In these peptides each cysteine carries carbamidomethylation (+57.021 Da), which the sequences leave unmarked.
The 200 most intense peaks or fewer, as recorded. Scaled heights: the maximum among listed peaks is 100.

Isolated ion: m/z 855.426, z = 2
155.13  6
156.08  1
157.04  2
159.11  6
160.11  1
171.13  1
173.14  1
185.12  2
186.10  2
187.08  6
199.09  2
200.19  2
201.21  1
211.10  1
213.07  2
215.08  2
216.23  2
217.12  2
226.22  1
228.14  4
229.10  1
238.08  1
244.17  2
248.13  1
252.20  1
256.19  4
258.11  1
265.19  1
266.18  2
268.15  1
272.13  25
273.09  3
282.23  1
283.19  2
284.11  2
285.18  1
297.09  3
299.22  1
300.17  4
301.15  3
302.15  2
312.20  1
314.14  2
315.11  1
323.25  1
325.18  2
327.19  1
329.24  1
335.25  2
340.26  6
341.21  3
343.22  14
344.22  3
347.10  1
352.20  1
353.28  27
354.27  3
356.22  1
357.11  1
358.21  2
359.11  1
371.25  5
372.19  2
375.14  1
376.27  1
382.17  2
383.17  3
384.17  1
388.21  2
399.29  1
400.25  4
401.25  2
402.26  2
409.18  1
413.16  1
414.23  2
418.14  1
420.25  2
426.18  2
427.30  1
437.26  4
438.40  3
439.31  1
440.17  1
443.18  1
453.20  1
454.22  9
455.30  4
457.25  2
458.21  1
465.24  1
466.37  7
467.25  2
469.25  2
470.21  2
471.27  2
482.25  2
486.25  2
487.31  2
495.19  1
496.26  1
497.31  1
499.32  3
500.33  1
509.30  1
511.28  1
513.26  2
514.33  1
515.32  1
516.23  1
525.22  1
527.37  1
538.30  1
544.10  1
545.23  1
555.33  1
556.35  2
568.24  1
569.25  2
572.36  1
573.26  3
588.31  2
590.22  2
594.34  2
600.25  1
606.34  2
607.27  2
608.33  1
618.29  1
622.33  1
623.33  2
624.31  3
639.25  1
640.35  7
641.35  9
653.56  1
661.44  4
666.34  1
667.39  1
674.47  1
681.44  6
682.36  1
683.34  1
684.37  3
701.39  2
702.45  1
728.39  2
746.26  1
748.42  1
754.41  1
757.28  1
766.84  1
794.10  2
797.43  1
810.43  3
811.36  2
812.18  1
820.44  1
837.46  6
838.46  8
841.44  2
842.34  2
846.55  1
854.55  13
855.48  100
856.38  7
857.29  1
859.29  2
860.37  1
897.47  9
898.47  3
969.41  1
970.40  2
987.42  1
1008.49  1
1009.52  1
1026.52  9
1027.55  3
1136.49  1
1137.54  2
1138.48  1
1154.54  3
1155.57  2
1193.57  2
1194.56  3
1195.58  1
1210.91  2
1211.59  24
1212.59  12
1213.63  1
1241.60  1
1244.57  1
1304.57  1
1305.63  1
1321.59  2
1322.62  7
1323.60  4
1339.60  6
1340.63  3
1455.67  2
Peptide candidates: {"VGDVQGQESESQLPTK(+8.01)": 0.99}
Formula: C64[13C]6H116N18[15N]2O29
Monoisotopic mass: 1708.8359 Da
Cleavages seen: 14 of 15
Protein match: Deubiquitinating protein VCPIP1 (VCPIP1, Q96JH7)
Location: 676-691
Measured neutral mass: 1708.837 Da
Stretches of unproven order: V1-G2
Explained peaks:
- 155.13: y1
- 157.04: b2
- 244.17: a3
- 256.19: y2
- 272.13: b3
- 335.25: y3-18
- 343.22: a4
- 353.28: y3
- 354.27: y3+i
- 371.25: b4
- 466.37: y4
- 467.25: y4+i
- 482.25: b5-17
- 499.32: b5
- 500.33: b5+i
- 538.30: b6-18
- 556.35: b6
- 594.34: y5
- 661.44: y12-18(2+)
- 666.34: b7-18
- 681.44: y6
- 682.36: y6+i
- 684.37: b7
- 810.43: y7
- 811.36: y7+i
- 897.47: y8
- 898.47: y8+i
- 1008.49: y9-18
- 1026.52: y9
- 1027.55: y9+i
- 1137.54: y10-17
- 1138.48: y10-17+i
- 1154.54: y10
- 1155.57: y10+i
- 1193.57: y11-18
- 1194.56: y11-17
- 1195.58: y11-17+i
- 1211.59: y11
- 1212.59: y11+i
- 1244.57: b12
- 1322.62: y12-17
- 1323.60: y12-17+i

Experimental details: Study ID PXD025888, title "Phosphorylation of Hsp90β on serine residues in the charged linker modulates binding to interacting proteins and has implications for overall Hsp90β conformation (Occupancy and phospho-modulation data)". Taxon: Homo sapiens. Note that the instrument was Orbitrap Fusion. MS2 resolution: low (0.5 m/z tolerance).